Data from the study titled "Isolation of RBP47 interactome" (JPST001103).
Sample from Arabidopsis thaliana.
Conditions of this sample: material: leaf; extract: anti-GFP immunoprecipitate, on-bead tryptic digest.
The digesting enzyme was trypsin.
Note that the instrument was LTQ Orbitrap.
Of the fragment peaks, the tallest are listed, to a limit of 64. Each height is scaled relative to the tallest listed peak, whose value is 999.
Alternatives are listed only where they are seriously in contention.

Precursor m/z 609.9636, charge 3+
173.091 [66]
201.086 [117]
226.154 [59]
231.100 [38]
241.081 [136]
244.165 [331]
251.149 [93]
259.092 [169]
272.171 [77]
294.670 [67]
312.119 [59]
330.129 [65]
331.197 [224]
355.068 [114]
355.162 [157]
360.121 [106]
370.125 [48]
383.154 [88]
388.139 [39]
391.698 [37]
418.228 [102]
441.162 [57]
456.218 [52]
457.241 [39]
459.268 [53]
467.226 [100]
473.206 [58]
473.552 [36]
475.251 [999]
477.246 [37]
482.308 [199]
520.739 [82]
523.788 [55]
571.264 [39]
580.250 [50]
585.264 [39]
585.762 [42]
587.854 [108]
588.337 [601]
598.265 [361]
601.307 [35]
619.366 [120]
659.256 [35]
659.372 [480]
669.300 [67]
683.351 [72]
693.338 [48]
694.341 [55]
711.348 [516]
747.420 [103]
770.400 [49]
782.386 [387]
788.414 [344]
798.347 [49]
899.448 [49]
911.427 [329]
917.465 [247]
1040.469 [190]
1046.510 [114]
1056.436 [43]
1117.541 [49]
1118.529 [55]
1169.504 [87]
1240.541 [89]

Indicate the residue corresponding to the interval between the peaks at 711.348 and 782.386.
They sit 71.038 apart, and that matches alanine (A) (residue mass 71.037).

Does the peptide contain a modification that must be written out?
No, nothing to report.

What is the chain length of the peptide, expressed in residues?
A total of 17 residues.

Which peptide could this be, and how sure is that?
LHSEMIAEEEAIGSSPK
How sure: 99%

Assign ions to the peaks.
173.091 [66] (AE-28 internal)
201.086 [117] (AE internal)
226.154 [59] (y2-18)
231.100 [38] (EE-28 internal)
241.081 [136] (EE-18 internal)
244.165 [331] (y2)
251.149 [93] (b2)
259.092 [169] (EE internal)
272.171 [77] (?)
294.670 [67] (y6^2)
312.119 [59] (AEE-18 internal)
330.129 [65] (AEE internal)
331.197 [224] (y3)
355.068 [114] (?)
355.162 [157] (?)
360.121 [106] (?)
370.125 [48] (?)
383.154 [88] (?)
388.139 [39] (?)
391.698 [37] (b7^2)
418.228 [102] (y4)
441.162 [57] (?)
456.218 [52] (b8^2)
457.241 [39] (y5-18)
459.268 [53] (?)
467.226 [100] (b4)
473.206 [58] (?)
473.552 [36] (?)
475.251 [999] (y5)
477.246 [37] (?)
482.308 [199] (?)
520.739 [82] (b9^2)
523.788 [55] (?)
571.264 [39] (?)
580.250 [50] (b5-18)
585.264 [39] (b10^2)
585.762 [42] (b10^2 isotope)
587.854 [108] (?)
588.337 [601] (y6)
598.265 [361] (b5)
601.307 [35] (?)
619.366 [120] (?)
659.256 [35] (?)
659.372 [480] (y7)
669.300 [67] (?)
683.351 [72] (a6)
693.338 [48] (b6-18)
694.341 [55] (?)
711.348 [516] (b6)
747.420 [103] (?)
770.400 [49] (y8-18)
782.386 [387] (b7)
788.414 [344] (y8)
798.347 [49] (?)
899.448 [49] (y9-18)
911.427 [329] (b8)
917.465 [247] (y9)
1040.469 [190] (b9)
1046.510 [114] (y10)
1056.436 [43] (?)
1117.541 [49] (y11)
1118.529 [55] (?)
1169.504 [87] (b10)
1240.541 [89] (b11)

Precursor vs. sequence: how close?
The deviation from the calculated m/z of 609.9646 is -1.7 ppm.

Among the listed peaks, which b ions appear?
b2, b4, b5, b6, b7, b8, b9, b10 and b11.

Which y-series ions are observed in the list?
y2, y3, y4, y5, y6, y7, y8, y9, y10 and y11.